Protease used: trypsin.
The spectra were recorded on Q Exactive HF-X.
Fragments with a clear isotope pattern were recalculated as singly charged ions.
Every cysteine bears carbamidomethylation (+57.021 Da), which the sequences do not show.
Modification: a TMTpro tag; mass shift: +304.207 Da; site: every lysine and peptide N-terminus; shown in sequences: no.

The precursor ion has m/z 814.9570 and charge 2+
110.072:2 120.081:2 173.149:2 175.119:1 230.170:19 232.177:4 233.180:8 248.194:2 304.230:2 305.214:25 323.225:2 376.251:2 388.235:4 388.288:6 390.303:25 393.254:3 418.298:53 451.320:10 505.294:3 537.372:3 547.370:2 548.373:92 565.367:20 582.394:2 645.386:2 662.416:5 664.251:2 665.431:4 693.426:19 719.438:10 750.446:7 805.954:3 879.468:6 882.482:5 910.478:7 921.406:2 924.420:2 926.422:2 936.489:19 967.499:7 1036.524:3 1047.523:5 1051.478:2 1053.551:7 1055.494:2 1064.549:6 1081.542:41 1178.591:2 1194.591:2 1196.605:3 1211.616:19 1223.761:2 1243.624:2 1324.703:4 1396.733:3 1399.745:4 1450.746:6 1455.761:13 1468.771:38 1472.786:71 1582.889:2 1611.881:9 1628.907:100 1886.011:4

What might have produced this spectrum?
IFQGCGNPK
Match probability: 99%

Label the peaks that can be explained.
y(1): 451.320
y(2): 548.373
y(3): 662.416
y(4): 719.438
y(5): 879.468
y(6): 936.489
y(7): 1064.549
y(8): 1211.616
b(1): 418.298
b(2): 565.367
b(3): 693.426
b(4): 750.446
b(5): 910.478
b(6): 967.499
b(7): 1081.542
b(8): 1178.591
y(3)-17: 645.386
y(7)-17: 1047.523
y(8)-17: 1194.591
a(1): 390.303
a(2): 537.372
a(3): 665.431
a(5): 882.482
a(7): 1053.551
prec-18(2+): 805.954
prec: 1628.907
imm(F): 120.081
whole tag: 305.214

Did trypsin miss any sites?
There are none.

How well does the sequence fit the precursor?
The error is -0.4 ppm, given a calculated m/z of 814.9573.

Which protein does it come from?
Glypican-1 (GPC1, A0A9F2R7D4), residues 233 to 241.